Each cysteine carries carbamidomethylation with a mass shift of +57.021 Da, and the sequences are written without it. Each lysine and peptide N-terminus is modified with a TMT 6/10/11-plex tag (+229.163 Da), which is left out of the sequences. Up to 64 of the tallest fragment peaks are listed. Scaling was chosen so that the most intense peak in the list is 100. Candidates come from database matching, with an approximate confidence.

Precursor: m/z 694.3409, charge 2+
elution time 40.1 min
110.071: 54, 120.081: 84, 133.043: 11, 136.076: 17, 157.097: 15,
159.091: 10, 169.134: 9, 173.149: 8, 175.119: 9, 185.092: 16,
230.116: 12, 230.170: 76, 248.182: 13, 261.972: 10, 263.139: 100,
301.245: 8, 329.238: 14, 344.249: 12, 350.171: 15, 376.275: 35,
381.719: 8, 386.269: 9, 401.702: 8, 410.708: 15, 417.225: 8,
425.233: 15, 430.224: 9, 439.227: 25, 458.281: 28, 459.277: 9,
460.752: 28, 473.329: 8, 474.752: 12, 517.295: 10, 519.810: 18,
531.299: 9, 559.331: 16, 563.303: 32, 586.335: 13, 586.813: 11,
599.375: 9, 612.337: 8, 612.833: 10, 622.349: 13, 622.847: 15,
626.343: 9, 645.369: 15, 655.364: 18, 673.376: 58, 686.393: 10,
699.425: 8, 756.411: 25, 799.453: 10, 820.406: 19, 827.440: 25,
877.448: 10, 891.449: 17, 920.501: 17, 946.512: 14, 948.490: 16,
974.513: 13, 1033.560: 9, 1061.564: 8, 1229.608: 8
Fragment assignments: 263.139: y2, 350.171: y3, 329.238: b1, 458.281: b2, 559.331: b3, 673.376: b4, 820.406: b5, 891.449: b6, 655.364: b4-H2O, 756.411: b5-CH4SO, 827.440: b6-CH4SO, 974.513: b7-CH4SO, 301.245: a1, 120.081: immonium F, 230.170: cleaved tag
Top candidate: VETNM[Oxidation]AFSPF (very strong)
Modified residues: oxidation on M5; Chemical formula: C60[13C]4H95N12[15N]O19S; Calculated monoisotopic mass: 1386.6692 Da; Mass error: -1.4 ppm; Backbone bonds with an ion: 8 of 9; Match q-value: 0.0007; Species: Homo sapiens; Termini: one end was not made by the enzyme; Residues whose order the peaks leave open: P9-F10

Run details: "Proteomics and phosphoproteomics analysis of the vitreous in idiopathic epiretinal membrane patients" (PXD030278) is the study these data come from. The sample material stems from Homo sapiens. Experimental condition: material: vitreous humor. For digestion, trypsin was used. The fragmentation method was HCD, and the measurements were made on Orbitrap Exploris 480.